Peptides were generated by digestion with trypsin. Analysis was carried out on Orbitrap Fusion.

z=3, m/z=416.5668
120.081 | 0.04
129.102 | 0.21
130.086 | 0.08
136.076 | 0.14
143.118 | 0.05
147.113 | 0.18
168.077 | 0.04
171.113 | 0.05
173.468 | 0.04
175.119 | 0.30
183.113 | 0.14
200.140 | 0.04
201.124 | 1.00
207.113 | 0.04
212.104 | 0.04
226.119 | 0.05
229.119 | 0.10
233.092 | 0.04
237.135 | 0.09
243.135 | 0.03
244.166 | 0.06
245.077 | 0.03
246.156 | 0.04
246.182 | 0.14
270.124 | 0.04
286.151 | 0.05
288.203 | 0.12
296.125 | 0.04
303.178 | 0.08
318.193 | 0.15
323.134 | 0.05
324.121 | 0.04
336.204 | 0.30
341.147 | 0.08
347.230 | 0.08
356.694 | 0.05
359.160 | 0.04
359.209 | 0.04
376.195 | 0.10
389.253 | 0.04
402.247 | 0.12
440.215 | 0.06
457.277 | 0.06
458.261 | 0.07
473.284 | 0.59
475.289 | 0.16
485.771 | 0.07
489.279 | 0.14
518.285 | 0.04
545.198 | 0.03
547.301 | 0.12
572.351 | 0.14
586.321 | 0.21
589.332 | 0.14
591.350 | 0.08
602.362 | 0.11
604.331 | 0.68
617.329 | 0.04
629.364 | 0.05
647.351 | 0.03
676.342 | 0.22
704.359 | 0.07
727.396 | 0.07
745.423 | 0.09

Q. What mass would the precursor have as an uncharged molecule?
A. Result 1246.679 Da; calc: (m/z − 1.00728) × 3.

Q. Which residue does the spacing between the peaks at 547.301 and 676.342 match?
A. The residue matching the gap of 129.041 is glutamate (E), residue mass 129.043.

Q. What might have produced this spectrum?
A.
1. HVVPNEVAVQR 0.99

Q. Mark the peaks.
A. y(4) (473.28) | y(1) (175.12) | b(3) (336.20) | b(6) (676.34) | b(3)-18 (318.19) | y(5) (572.35) | y(3) (402.25) | b(5) (547.30) | b(2) (237.14) | y(2) (303.18) | internal PNE (341.15) | internal VPNE (440.22) | y(2)-17 (286.15) | internal PNE-18 (323.13)

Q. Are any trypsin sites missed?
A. None were missed.

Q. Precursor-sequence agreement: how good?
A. The computed m/z is 416.5667; the error is therefore +0.3 ppm.

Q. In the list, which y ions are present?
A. y1, y2, y3, y4 and y5.

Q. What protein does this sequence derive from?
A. Gelsolin (GSN, P20305), residues 168 to 178; it is shared, with other genes numbering 33.